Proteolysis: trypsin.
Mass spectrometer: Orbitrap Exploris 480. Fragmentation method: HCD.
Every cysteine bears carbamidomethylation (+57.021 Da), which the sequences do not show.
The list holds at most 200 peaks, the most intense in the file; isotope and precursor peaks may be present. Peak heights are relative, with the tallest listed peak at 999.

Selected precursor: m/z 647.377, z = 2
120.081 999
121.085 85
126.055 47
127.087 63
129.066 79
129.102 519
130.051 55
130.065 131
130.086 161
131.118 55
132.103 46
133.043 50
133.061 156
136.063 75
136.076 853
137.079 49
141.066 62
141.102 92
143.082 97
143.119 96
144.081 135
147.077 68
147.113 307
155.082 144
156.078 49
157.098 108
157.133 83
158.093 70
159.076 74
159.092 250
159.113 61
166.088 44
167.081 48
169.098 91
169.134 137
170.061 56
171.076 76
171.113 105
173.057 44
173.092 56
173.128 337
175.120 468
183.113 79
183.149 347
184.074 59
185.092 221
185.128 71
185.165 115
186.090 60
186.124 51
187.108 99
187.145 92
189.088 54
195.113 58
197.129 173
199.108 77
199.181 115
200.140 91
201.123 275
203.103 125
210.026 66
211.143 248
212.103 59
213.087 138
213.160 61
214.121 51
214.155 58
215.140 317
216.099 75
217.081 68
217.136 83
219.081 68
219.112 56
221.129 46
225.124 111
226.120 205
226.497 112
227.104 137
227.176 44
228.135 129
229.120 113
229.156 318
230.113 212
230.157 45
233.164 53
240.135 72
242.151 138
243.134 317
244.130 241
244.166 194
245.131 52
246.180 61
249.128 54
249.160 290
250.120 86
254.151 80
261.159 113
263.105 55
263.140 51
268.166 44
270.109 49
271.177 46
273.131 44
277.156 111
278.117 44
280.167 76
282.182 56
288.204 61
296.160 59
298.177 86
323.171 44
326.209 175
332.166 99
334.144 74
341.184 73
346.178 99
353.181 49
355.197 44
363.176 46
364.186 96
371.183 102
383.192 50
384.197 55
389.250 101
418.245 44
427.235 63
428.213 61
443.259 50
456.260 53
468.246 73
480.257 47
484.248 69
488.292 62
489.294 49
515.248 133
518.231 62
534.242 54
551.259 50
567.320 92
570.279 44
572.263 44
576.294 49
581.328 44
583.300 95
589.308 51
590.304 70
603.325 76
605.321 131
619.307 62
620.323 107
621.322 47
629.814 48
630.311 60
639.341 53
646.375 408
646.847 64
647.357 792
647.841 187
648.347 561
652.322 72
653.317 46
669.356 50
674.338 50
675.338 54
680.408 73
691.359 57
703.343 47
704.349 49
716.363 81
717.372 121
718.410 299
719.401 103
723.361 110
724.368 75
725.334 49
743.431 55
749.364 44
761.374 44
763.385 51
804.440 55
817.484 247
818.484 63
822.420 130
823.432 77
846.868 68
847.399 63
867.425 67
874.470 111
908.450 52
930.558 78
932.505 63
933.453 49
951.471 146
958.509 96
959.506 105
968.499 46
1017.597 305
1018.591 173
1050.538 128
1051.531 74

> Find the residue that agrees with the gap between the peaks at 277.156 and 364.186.
Between the peaks lies a gap of 87.030, matching serine (S), for which the residue mass is 87.032.

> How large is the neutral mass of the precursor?
Neutral mass = 2 × (m/z − 1.00728) = 1292.739 Da.

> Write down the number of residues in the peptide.
The peptide has 11 residues.

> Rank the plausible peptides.
* LYSLVITDTIR [99%]

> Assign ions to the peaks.
136.076 -> imm. Y, 137.079 -> imm. Y iso1, 158.093 -> y1-17, 175.120 -> y1, 249.160 -> a2, 271.177 -> y2-17, 277.156 -> b2, 288.204 -> y2, 346.178 -> b3-18, 364.186 -> b3, 389.250 -> y3, 605.321 -> y5, 718.410 -> y6, 817.484 -> y7, 818.484 -> y7 iso1, 930.558 -> y8, 1017.597 -> y9

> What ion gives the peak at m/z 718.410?
For m/z 718.410, the assignment is y6: the last 6 residues (ITDTIR), charge 1+.

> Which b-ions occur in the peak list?
b2 and b3.

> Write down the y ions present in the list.
y1, y2, y3, y5, y6, y7, y8 and y9.